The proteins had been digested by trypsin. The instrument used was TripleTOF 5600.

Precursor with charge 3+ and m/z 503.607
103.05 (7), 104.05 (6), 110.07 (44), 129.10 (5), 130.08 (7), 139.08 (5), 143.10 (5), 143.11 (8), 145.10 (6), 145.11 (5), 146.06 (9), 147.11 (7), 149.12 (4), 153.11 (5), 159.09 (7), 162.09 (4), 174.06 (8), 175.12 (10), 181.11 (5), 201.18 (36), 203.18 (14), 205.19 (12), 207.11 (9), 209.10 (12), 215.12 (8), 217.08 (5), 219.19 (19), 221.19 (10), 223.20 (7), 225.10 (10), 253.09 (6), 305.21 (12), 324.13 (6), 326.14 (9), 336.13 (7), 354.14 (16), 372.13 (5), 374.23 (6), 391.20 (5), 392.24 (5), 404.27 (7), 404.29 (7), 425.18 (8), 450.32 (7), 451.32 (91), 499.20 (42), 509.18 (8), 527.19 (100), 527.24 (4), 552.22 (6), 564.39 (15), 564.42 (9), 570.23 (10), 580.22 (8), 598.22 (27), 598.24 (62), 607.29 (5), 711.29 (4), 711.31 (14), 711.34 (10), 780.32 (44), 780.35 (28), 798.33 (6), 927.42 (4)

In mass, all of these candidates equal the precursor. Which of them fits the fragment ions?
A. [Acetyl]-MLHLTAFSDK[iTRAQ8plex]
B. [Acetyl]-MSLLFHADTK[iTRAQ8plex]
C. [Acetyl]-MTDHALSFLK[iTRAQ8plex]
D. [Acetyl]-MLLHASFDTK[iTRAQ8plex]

C - [Acetyl]-MTDHALSFLK[iTRAQ8plex]. The number of matched b and y ions is 2 for A, 2 for B, 7 for C and 2 for D.

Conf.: 99%
Marked peaks: {"b4": 527.19, "y1": 451.32, "b5": 598.24, "immonium H": 110.07, "b7-H2O": 780.32, "internal TDH": 354.14, "y2": 564.39, "b6": 711.31, "tag ion": 305.21, "internal HA": 209.10, "a5": 570.23, "a1": 146.06, "b1": 174.06, "internal TDHA": 425.18, "b4-H2O": 509.18, "b5-H2O": 580.22, "internal TDH-H2O": 336.13, "b7": 798.33, "internal DHA": 324.13, "immonium M": 104.05, "internal HA-CO": 181.11, "b3-H2O": 372.13, "internal TD": 217.08, "b8-H2O": 927.42}